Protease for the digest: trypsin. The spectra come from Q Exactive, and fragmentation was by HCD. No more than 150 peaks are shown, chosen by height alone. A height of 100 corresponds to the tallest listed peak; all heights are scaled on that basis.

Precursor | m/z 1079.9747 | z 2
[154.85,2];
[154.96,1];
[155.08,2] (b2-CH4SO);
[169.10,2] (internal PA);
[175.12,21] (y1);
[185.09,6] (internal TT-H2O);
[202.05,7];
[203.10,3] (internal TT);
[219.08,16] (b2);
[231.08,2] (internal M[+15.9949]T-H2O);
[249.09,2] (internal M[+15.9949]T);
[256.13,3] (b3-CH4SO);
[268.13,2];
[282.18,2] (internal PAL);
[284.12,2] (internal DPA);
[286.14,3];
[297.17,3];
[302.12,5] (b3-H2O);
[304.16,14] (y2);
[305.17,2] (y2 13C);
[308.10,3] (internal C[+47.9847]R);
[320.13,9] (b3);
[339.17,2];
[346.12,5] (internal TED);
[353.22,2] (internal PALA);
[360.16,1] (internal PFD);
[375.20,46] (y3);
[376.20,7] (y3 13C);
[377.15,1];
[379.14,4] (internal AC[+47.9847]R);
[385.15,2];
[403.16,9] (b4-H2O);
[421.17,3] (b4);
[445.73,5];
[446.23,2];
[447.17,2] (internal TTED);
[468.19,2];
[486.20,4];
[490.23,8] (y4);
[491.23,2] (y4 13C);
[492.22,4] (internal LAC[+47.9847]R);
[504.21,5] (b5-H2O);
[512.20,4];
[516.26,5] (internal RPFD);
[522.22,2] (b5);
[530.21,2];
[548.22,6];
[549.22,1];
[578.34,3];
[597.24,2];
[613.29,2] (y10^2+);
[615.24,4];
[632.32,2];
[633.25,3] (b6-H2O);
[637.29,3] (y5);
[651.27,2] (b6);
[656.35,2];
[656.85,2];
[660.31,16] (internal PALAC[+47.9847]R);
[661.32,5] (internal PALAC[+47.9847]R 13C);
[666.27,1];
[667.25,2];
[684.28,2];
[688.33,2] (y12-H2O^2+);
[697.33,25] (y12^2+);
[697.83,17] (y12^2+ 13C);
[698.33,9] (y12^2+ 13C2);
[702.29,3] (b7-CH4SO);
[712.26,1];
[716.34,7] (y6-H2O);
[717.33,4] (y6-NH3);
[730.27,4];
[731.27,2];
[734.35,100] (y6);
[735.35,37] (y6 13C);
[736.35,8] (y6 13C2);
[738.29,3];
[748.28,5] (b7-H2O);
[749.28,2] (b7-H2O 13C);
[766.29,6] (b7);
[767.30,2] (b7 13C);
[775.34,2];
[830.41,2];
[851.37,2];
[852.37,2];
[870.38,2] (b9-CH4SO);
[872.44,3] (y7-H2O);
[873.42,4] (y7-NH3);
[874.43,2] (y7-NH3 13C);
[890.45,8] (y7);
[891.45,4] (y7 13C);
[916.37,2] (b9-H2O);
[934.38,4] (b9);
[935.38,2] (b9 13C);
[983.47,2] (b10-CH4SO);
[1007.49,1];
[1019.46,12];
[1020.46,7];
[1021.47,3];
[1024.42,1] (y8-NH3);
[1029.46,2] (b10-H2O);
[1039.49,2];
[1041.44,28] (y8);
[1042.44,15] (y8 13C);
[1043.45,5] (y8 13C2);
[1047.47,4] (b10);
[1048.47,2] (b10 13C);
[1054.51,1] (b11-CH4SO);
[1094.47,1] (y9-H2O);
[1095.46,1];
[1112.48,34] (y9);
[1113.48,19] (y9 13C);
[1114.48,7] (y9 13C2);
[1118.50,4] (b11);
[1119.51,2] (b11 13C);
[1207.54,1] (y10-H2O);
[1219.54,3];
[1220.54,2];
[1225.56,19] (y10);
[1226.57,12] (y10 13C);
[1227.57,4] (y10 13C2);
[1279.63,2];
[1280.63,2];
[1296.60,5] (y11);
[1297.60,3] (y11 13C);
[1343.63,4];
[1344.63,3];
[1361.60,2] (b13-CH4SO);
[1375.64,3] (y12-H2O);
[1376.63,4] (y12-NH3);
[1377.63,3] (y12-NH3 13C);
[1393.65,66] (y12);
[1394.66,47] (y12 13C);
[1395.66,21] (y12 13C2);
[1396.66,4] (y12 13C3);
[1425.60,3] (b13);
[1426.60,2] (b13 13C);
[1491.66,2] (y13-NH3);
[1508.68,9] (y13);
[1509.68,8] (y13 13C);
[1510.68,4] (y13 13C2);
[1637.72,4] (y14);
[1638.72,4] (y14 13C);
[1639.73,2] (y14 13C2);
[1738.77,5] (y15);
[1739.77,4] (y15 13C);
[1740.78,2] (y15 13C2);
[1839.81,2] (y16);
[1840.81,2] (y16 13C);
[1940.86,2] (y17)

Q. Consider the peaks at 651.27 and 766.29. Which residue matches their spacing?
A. The gap comes to 115.02. The residue that fits is aspartate (D), residue mass 115.03.

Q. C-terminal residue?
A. R, arginine.

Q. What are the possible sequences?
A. AM[+15.9949]TTTEDPALAC[+47.9847]RPFDAER (strong, 90%)

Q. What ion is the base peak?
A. The peak at m/z 734.35 is the ion y6, which here means the last 6 residues (PFDAER), charge 1+.

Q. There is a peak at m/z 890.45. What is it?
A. That's y7 at m/z 890.45, in other words the last 7 residues (RPFDAER), charge 1+.